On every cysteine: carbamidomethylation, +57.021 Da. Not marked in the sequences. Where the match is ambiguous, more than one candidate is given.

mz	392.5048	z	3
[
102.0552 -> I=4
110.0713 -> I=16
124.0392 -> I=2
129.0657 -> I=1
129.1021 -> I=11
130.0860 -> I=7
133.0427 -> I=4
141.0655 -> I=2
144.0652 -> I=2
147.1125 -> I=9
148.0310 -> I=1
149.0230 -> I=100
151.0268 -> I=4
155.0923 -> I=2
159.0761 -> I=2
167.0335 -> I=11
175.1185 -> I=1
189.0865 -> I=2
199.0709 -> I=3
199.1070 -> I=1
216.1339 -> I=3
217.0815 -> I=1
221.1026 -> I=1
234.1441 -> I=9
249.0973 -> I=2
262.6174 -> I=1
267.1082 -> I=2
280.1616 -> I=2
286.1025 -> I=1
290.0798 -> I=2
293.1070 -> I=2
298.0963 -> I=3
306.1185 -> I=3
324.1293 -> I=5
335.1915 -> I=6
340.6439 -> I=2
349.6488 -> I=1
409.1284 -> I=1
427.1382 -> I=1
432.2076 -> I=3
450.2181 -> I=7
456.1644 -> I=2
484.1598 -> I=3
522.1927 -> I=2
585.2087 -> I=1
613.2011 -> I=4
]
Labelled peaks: 102.0552 -> Imm-E, 110.0713 -> Imm-H, 129.1021 -> y1-H2O, 130.0860 -> y1-NH3, 133.0427 -> Imm-C(cam), 147.1125 -> y1, 159.0761 -> a2, 216.1339 -> y2-H2O, 234.1441 -> y2, 298.0963 -> b5-H2O^2, 306.1185 -> b3-H2O, 324.1293 -> b3, 335.1915 -> y3, 409.1284 -> internal-EHC-H2O, 427.1382 -> internal-EHC, 432.2076 -> y4-H2O, 450.2181 -> y4, 456.1644 -> a4, 484.1598 -> b4, 585.2087 -> a5, 613.2011 -> b5
Call: GEHCEIDTSK
Assignment confidence: 99%
PTMs: only the fixed ones
Formula: C46H74N14O20S
Monoisotopic mass: 1174.4925 Da
Mass error: +0.1 ppm
Share of listed intensity explained: 40%
Bonds covered: 7 of 9
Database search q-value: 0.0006
Measured neutral mass: 1174.493 Da
Order not shown by the fragments: G1-H3

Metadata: The sample originates from Rattus norvegicus. The sample: method: nanoLC-MS/MS, data-dependent acquisition, label-free. The digest was prepared with trypsin.